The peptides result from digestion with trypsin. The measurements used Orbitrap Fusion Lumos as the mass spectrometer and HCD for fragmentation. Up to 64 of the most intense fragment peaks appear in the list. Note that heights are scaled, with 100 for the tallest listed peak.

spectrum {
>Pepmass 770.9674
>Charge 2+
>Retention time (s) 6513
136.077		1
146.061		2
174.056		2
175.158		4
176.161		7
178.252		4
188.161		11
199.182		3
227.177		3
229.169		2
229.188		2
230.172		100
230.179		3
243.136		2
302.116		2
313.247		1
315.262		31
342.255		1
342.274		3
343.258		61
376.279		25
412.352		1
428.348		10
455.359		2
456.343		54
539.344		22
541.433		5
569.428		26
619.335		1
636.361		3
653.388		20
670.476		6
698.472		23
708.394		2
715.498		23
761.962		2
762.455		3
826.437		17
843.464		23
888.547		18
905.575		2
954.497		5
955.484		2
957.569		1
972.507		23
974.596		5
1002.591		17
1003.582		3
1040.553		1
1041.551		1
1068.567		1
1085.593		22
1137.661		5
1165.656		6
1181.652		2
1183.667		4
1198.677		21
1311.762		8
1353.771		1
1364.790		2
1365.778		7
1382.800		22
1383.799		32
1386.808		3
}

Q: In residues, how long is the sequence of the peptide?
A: A total of 8 residues.

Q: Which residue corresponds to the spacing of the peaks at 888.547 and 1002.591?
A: The gap equals 114.044 and corresponds to asparagine (N), which has a residue mass of 114.043.

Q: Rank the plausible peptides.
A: [TMT6plex]-LLLEW[Trp->Kynurenin]NYK[TMT6plex]
How sure: 0.90

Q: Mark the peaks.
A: 376.279 -> y1, 539.344 -> y2, 653.388 -> y3, 843.464 -> y4, 972.507 -> y5, 1085.593 -> y6, 1198.677 -> y7, 343.258 -> b1, 456.343 -> b2, 569.428 -> b3, 698.472 -> b4, 888.547 -> b5, 1002.591 -> b6, 1165.656 -> b7, 636.361 -> y3-NH3, 826.437 -> y4-NH3, 954.497 -> y5-H2O, 955.484 -> y5-NH3, 1068.567 -> y6-NH3, 1181.652 -> y7-NH3, 315.262 -> a1, 428.348 -> a2, 541.433 -> a3, 670.476 -> a4, 974.596 -> a6, 1137.661 -> a7, 761.962 -> prec-H2O++, 762.455 -> prec-NH3++, 199.182 -> int LL-CO, 227.177 -> int LL, 243.136 -> int LE, 136.077 -> Imm-Y, 230.172 -> cleaved tag

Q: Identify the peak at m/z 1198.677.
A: m/z 1198.677 is due to y7, that is, the last 7 residues (LLEWNYK), charge 1+.

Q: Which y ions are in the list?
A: y1, y2, y3, y4, y5, y6 and y7.